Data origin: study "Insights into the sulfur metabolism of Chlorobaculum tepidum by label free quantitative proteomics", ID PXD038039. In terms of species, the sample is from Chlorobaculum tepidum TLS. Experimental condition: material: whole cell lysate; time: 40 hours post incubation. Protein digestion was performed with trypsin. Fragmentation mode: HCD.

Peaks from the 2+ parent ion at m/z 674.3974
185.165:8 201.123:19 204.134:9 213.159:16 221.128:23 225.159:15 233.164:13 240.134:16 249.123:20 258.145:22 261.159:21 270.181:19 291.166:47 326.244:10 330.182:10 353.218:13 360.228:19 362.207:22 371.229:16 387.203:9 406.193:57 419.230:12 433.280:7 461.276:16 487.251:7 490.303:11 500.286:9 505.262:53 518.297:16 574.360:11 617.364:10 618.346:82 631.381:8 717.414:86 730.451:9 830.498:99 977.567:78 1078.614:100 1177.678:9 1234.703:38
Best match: IGVTFLVLVDSGK
How sure: 99%
Alternative assignments: none close
Elemental formula: C63H106N14O18 | Precursor error: -0.5 ppm | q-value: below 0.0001 | Precursor neutral mass: 1346.780 Da
Fragment matches:
| m/z | ion |
|---|---|
| 1078.61 | y10 |
| 830.50 | y8 |
| 717.41 | y7 |
| 618.35 | y6 |
| 977.57 | y9 |
| 406.19 | y4 |
| 505.26 | y5 |
| 291.17 | y3 |
| 1234.70 | y12 |
| 221.13 | int. TF-28 |
| 362.21 | int. TFL |
| 258.15 | int. GVT |
| 261.16 | int. FL |
| 249.12 | int. TF |
| 201.12 | int. VT |
| 360.23 | int. FLV |
| 270.18 | b3 |
| 213.16 | int. LV |
| 518.30 | b5 |
| 371.23 | b4 |
| 461.28 | int. VTFL |
| 240.13 | int. GVT-18 |
| 233.16 | int. FL-28 |
| 353.22 | b4-18 |
| 490.30 | a5 |
| 326.24 | int. LVL |
| 1177.68 | y11 |
| 500.29 | b5-18 |
| 730.45 | b7 |
| 204.13 | y2 |
| 631.38 | b6 |
| 185.17 | int. LV-28 |
| 487.25 | y5-18 |